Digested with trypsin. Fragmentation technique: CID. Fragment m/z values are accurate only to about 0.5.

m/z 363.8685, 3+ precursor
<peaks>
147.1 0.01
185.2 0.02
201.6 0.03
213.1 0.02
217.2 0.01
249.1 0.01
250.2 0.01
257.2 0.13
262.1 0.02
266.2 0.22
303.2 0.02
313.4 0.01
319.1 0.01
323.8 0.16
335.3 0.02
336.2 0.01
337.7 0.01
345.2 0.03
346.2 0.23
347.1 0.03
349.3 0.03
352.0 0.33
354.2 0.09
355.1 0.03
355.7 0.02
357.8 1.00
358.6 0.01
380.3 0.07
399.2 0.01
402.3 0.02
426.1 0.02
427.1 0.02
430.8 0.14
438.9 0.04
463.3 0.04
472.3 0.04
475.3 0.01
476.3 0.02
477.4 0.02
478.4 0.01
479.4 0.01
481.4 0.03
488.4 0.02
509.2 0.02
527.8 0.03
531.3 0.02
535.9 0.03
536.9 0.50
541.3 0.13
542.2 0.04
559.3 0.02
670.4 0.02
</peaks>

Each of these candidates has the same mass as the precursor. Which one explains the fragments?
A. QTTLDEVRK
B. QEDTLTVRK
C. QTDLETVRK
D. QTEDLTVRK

Chosen: A (QTTLDEVRK).

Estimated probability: 0.99
Assignments:
y3 +VRK: 402.3
y4²⁺ +E: 266.2
y5²⁺ +D: 323.8
y6²⁺ +L: 380.3
y7²⁺ +T: 430.8
y8²⁺ +T: 481.4
y4-H2O²⁺: 257.2
b2-NH3: 213.1
b5-H2O: 541.3
precursor-H2O³⁺: 357.8
b5-H2O+i: 542.2